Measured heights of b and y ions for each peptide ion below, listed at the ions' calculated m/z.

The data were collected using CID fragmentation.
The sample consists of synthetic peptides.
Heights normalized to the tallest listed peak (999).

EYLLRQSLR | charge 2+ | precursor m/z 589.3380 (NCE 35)
175.12 80 y1
288.20 50 y2
293.11 90 b2
330.20 20 y5++
375.24 100 y3
386.74 60 y6++
406.20 60 b3
443.29 90 y7++
445.74 120 b7++
502.28 30 b8++
503.29 220 y4
519.28 20 b4
524.82 999 y8++
659.39 30 y5
675.38 80 b5
772.48 20 y6
803.44 40 b6
885.56 20 y7
890.47 70 b7
1003.56 240 b8
1048.63 20 y8

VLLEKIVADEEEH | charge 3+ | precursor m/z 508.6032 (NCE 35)
213.16 60 b2
348.74 50 b6++
365.14 10 y6++
414.16 20 y3
433.79 10 b8++
455.29 10 b4
471.21 20 y8++
491.30 40 b9++
535.26 20 y9++
543.20 10 y4
583.38 10 b5
599.78 70 y10++
656.33 999 y11++
658.23 40 y5
684.87 20 b12++
696.47 30 b6
712.87 80 y12++
729.27 30 y6

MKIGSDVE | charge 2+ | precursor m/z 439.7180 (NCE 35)
148.06 390 y1
215.63 10 b4++
247.13 140 y2
260.14 470 b2
316.66 40 b6++
362.16 50 y3
366.19 150 b7++
373.23 200 b3
374.20 170 y7++
430.25 689 b4
449.19 40 y4
506.21 130 y5
517.28 70 b5
619.29 959 y6
632.31 200 b6
731.38 999 b7
747.39 410 y7

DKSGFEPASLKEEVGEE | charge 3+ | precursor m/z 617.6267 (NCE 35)
277.10 10 y2
334.12 70 y3
416.70 30 b8++
433.19 70 y4
460.21 20 b9++
510.25 20 y9++
516.75 30 b10++
535.25 10 b5
562.24 30 y5
580.80 70 b11++
594.29 30 y11++
645.32 20 b12++
664.29 50 b6
691.28 30 y6
709.84 140 b13++
759.38 390 b14++
787.89 140 b15++
804.38 10 y15++
819.37 40 y7
832.38 20 b8
852.41 999 b16++
932.46 10 y8
1019.49 20 y9
1032.50 20 b10